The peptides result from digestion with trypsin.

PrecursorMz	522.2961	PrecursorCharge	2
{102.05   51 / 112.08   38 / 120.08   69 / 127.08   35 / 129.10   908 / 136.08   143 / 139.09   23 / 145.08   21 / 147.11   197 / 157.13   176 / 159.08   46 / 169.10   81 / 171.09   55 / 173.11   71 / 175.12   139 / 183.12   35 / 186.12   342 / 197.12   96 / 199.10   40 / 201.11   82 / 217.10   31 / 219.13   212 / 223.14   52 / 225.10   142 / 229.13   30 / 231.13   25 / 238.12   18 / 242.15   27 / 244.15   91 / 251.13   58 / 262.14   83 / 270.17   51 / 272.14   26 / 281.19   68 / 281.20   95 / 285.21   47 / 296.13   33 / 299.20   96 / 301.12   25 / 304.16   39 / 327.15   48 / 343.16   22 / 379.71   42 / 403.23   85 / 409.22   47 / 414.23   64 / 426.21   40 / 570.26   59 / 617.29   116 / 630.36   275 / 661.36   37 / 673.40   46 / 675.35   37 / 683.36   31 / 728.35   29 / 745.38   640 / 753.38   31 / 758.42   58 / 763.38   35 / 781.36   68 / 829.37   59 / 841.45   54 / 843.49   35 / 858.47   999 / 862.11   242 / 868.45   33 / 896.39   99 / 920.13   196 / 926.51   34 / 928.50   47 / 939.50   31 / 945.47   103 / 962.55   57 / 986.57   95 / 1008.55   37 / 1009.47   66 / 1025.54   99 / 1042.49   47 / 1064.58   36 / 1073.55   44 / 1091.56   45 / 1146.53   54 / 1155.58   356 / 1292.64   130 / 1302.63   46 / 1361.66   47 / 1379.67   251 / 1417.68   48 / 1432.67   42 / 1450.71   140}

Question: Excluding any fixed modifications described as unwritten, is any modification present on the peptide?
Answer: No, none.

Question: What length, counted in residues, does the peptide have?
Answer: 9 residues in total.

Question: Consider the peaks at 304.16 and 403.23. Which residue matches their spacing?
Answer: The distance between the peaks is 99.07, which fits the residue mass of valine (V), 99.07.

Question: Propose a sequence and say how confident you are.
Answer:
1. GKLDNLVER 99%

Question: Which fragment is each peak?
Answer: 175.12 = y1, 304.16 = y2, 403.23 = y3, 630.36 = y5, 745.38 = y6, 858.47 = y7, 986.57 = y8, 186.12 = b2, 414.23 = b4, 728.35 = y6-NH3, 841.45 = y7-NH3, 169.10 = b2-NH3, 281.20 = b3-H2O, 343.16 = internal LDN, 102.05 = E immonium

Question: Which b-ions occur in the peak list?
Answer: b2 and b4.

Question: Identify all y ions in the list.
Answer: y1, y2, y3, y5, y6, y7 and y8.